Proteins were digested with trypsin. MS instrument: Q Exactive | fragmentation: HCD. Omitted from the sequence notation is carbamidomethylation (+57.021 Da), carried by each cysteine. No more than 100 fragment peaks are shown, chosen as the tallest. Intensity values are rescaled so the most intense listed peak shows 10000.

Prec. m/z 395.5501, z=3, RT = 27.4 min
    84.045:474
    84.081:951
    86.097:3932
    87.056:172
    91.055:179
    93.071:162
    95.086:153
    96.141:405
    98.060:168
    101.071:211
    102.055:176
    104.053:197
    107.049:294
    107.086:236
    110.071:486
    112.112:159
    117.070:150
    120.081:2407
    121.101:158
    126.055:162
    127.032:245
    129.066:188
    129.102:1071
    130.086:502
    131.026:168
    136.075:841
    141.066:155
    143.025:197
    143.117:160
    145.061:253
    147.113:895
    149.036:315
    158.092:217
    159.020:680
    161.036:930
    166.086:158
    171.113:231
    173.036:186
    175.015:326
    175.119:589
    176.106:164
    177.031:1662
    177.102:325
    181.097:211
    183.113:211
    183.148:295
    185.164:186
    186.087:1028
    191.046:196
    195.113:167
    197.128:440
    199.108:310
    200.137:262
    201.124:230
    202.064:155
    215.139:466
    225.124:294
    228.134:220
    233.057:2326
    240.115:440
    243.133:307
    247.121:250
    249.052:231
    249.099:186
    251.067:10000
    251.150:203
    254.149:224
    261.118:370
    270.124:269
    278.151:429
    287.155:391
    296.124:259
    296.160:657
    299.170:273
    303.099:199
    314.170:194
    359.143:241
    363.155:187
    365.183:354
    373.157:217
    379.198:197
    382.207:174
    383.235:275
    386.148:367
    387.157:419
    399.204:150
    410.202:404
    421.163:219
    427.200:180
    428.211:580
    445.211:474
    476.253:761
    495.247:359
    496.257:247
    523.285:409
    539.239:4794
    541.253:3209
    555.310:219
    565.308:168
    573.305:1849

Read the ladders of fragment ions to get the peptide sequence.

The precursor, m/z 395.5501 with charge state 3+, has neutral mass 1183.628 Da.

y series, C-terminal residue first, counted from water plus a proton (19.018):
y1 147.113: +128.095 = K
y2 278.151: +131.038 = M
y3 379.198: +101.047 = T
y4 476.253: +97.055 = P
y5 573.305: +97.052 = P
MH+ exceeds the last y ion by 611.33, corresponding to a stretch of undetermined residues

b series, read from the N-terminus, beginning at a proton (1.007):
b2 243.133: +242.126 = possibly E + L/I, or K + N (order not shown)
b3 314.170: +71.037 = A
b4 428.211: +114.041 = N

Between the cleavages of b 428.211 and y 573.305, by the precursor mass: 184.13 = possibly A + L/I (order not shown)

So far the sequence reads [242.126]AN[184.13]PPTMK, with masses in place of the unread parts.

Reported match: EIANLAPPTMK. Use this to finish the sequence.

The gap of 242.126 is EI, calculated 242.127.
The gap of 184.13 is LA, calculated 184.121.
Whole peptide: calculated 1183.627 Da, measured 1183.628.

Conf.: confident
Peak identities:
84.05: immonium E-H2O
84.08: immonium K-NH3
86.10: immonium L/I
87.06: immonium N
102.06: a1
104.05: immonium M
129.10: y1-H2O
130.09: y1-NH3
147.11: y1
181.10: y3-H2O²⁺
215.14: a2
225.12: b2-H2O
243.13: b2
278.15: y2
287.16: y5²⁺
296.16: b3-H2O
299.17: internal IAN
314.17: b3
379.20: y3
410.20: b4-H2O
427.20: internal PPTM
428.21: b4
476.25: y4
523.29: b5-H2O
573.31: y5